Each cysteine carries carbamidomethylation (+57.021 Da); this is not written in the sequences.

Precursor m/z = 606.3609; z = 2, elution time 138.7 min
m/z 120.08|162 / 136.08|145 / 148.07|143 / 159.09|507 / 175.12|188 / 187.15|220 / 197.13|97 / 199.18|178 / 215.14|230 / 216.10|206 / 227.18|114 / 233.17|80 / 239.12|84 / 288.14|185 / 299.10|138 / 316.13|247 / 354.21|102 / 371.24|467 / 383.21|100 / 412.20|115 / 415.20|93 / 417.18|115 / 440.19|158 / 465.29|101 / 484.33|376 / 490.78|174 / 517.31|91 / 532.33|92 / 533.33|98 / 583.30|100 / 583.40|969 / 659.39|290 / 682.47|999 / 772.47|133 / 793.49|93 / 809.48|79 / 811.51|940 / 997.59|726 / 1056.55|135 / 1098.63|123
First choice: LTWEVVIPVR
Estimated confidence: 0.99
Modified residues: none
Chemical formula: C58H94N14O14
Monoisotopic mass: 1210.7074 Da
Mass error: -0.1 ppm
Backbone bonds with an ion: 8 of 9
Source protein: Ubiquitin carboxyl-terminal hydrolase (usp-4, V6CJY2)
Residues: 840-849
Precursor neutral mass: 1210.707 Da
Stretches of unproven order: P8-V9
Fragment ions: 175.12 [y1], 371.24 [y3], 484.33 [y4], 583.40 [y5], 682.47 [y6], 811.51 [y7], 997.59 [y8], 1098.63 [y9], 215.14 [b2], 354.21 [y3-NH3], 793.49 [y7-H2O], 490.78 [y8-NH3 2+], 197.13 [b2-H2O], 383.21 [b3-H2O], 187.15 [a2], 288.14 [internal TW], 316.13 [internal WE], 415.20 [internal WEV], 417.18 [internal TWE], 159.09 [W immonium]

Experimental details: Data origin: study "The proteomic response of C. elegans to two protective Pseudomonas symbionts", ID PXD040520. The biological material was derived from Caenorhabditis elegans. The study asks how two protective Pseudomonas isolates from the natural C. elegans microbiota change the host proteome. Wild-type worms were raised on peptone-free medium plates with lawns of P. lurida MYb11, P. fluorescens MYb115 or the control E. coli OP50, and were harvested as young adults, with four biological replicates per diet. Sample details: material: whole body; genotype: wild type; treatment: Pseudomonas lurida MYb11; time: 12 h post L4 (young adult); medium: peptone-free medium plates. The digestion used trypsin. The measurements used Orbitrap Fusion Lumos as the mass spectrometer and HCD for fragmentation.